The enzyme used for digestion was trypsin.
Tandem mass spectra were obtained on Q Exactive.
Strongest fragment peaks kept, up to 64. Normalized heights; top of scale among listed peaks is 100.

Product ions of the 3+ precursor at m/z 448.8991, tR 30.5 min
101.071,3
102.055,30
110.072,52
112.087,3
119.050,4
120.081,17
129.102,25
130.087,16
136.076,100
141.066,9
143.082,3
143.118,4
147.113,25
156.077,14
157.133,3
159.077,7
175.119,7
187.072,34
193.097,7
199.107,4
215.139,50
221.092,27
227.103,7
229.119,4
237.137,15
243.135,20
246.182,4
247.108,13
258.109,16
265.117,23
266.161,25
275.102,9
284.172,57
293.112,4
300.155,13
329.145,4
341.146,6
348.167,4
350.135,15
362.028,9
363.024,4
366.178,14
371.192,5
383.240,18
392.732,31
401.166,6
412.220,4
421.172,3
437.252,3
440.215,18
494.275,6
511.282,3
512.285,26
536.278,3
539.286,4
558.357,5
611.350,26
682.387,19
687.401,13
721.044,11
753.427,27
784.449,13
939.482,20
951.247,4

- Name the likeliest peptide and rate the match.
  LEYGEAAVEVHK
Match confidence: 99%
Not ruled out: -

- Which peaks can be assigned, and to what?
  102.055 Imm-E
110.072 Imm-H
129.102 y(1)-H2O
130.087 y(1)-NH3
136.076 Imm-Y
143.082 int AA
147.113 y(1)
159.077 int GE-CO
187.072 int GE
193.097 int YG-CO
215.139 a(2)
221.092 int YG
229.119 int VE
237.137 int VH
243.135 b(2)
258.109 int GEA
265.117 int EY-CO
266.161 y(2)-H2O
275.102 int EY-H2O
284.172 y(2)
293.112 int EY
300.155 int AVE
329.145 int GEAA
348.167 int EVH-H2O
350.135 int EYG
366.178 int EVH
371.192 int EAAV
383.240 y(3)
421.172 int YGEA
494.275 y(4)-H2O
512.285 y(4)
611.350 y(5)
682.387 y(6)
753.427 y(7)
939.482 y(9)